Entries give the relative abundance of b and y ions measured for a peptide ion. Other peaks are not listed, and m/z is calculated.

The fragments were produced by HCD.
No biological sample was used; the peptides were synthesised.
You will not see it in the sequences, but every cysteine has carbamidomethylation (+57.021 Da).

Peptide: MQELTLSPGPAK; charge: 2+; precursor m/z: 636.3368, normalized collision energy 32
147.113	120 y1+
218.150	20 y2+
260.106	609 b2+
315.203	140 y3+
372.224	100 y4+
389.149	350 b3+
469.277	999 y5+
502.233	60 b4+
556.309	420 y6+
669.393	220 y7+
716.365	10 b6+
770.441	500 y8+
883.525	340 y9+
1012.567	629 y10+
1140.626	30 y11+

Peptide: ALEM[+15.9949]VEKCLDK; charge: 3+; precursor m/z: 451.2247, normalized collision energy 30
147.113	270 y1+
185.128	270 b2+
262.140	220 y2+
314.171	10 b3+
375.224	70 y3+
396.700	30 y6++
446.234	90 y7++
519.752	350 y8++
535.254	240 y4+
584.273	999 y9++
640.815	470 y10++
663.349	240 y5+
792.392	300 y6+
891.460	330 y7+
1038.496	50 y8+

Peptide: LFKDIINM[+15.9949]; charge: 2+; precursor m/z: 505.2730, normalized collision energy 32
166.053	999 y1+
261.160	190 b2+
280.096	849 y2+
389.255	70 b3+
393.180	120 y3+
504.282	559 b4+
617.366	709 b5+
621.291	20 y5+
730.450	270 b6+
749.386	579 y6+
844.493	90 b7+
896.455	320 y7+

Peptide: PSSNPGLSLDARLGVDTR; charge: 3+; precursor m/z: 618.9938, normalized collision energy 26
185.092	150 b2+
276.167	899 y2+
386.167	250 b4+
444.257	549 y8++
601.828	100 y11++
686.881	100 y13++
735.407	999 y14++
790.407	799 b16++
792.429	150 y15++
835.945	450 y16++
879.461	400 y17++
968.468	150 b10+

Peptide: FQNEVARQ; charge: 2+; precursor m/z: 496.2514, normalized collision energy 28
276.134	400 b2+
374.215	180 y3+
422.717	110 y7++
473.283	280 y4+
602.326	160 y5+
716.369	999 y6+
845.426	90 b7+

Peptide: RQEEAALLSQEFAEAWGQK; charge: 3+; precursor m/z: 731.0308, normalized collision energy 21
147.113	266 y1+
275.171	100 y2+
332.193	766 y3+
343.167	100 b6++
399.709	366 b7++
456.251	533 b8++
468.732	67 y8++
499.767	266 b9++
518.272	500 y4+
563.796	166 b10++
589.309	333 y5+
597.283	100 y10++
628.318	833 b11++
640.799	233 y11++
685.326	366 b6+
697.341	67 y12++
701.852	200 b12++
718.352	566 y6+
737.370	233 b13++
789.389	666 y7+
798.410	999 b7+
801.892	266 b14++
837.410	233 b15++
889.441	100 y16++
911.495	833 b8+
930.450	200 b16++
936.457	833 y8+
998.527	266 b9+
1022.990	67 b18++
1065.500	466 y9+
1126.585	133 b10+
1193.559	200 y10+
1255.628	100 b11+
1280.591	266 y11+